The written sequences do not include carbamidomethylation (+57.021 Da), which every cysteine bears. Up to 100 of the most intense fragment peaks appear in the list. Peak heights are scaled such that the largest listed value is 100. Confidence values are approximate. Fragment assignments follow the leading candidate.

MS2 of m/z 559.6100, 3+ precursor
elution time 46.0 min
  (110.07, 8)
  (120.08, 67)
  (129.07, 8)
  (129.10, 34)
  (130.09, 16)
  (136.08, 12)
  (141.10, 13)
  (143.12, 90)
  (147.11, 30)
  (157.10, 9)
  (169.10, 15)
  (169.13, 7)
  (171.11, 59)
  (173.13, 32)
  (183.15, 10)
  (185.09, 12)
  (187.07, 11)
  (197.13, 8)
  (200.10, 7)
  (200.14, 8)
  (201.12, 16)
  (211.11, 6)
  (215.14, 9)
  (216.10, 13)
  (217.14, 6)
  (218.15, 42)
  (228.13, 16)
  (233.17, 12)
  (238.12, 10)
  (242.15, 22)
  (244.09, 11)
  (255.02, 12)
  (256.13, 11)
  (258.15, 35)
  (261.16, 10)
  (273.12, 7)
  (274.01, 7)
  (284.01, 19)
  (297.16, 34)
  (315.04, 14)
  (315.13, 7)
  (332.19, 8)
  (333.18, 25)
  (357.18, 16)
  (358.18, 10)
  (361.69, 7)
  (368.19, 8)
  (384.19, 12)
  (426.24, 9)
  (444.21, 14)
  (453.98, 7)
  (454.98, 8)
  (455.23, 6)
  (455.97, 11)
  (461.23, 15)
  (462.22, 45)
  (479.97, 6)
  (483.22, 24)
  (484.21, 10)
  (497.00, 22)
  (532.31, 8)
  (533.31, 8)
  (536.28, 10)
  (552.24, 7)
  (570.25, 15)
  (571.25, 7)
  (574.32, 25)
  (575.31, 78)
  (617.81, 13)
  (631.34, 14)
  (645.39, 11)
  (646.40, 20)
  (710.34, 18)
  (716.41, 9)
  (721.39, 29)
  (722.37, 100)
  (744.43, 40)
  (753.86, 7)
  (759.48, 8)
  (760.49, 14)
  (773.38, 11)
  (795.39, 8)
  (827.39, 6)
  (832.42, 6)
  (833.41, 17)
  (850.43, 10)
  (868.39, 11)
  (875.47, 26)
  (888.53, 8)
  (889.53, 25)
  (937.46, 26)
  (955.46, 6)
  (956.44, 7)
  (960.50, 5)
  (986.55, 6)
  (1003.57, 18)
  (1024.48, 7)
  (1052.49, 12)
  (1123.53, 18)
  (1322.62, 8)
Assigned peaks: y1 147.11; y2 218.15; y3 333.18; y4 462.22; y5 575.31; y6 722.37; y6 2+ 361.69; y7 850.43; y8 937.46; y9 1052.49; y10 1123.53; y12 1322.62; y13 2+ 710.34; y14 2+ 753.86; b2 171.11; b3 258.15; b5 426.24; b9 827.39; b10 955.46; y1-H2O 129.10; y1-NH3 130.09; y2-H2O 200.14; y2-NH3 201.12; y4-H2O 444.21; y7-H2O 832.42; y7-NH3 833.41; b6-H2O 536.28; a2 143.12; PA-CO internal 141.10; SP-CO internal 157.10; PA internal 169.10; SP internal 185.09; AD internal 187.07; AQ internal 200.10; SQ internal 216.10; FL-CO internal 233.17; SPA-H2O internal 238.12; SPA internal 256.13; FL internal 261.16; PAQ internal 297.16; QAD internal 315.13; PAQA internal 368.19; PAQAD internal 483.22; PAQADS internal 570.25; imm(F) 120.08
Potential peptides:
#1 GLSPAQADSQFLEN[Deamidated]AK | 99%
Mods: deamidation on N14; Formula: C72H113N19O27; Bonds covered: 14 of 15; Protein's organism: Homo sapiens; Precursor neutral mass: 1675.808 Da

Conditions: The sample under study is from Homo sapiens. The protease used was trypsin. Fragmented by HCD.